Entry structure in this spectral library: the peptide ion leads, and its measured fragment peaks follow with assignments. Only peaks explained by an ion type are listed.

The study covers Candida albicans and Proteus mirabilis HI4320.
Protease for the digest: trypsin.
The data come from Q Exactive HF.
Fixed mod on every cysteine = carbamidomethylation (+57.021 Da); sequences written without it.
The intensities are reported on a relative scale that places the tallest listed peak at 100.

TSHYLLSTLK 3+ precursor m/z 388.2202
129.1023[90] [y1-18] 130.0864[80] [y1-17] 136.0758[93] [Y immonium] 147.1127[100] [y1] 189.0867[17] [b2] 225.0986[60] [internal SH] 260.1970[45] [y2] 273.1350[20] [internal HY-28] 301.1285[25] [internal HY] 308.1349[38] [b3-18]
326.1456[54] [b3] 361.2454[22] [y3] 448.2772[40] [y4] 461.2163[24] [a4] 471.2007[27] [b4-18] 489.2068[27] [b4]
Posterior probability: 99%

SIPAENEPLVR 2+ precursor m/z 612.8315
158.0924[18] [y1-17] 173.1283[100] [a2] 175.1191[83] [y1] 201.1230[72] [b2] 274.1868[18] [y2] 298.1397[20] [internal PAE] 484.3235[89] [y4] 727.4099[35] [y6] 856.4523[66] [y7] 927.4877[76] [y8]
1024.5400[44] [y9]
Posterior probability: 99%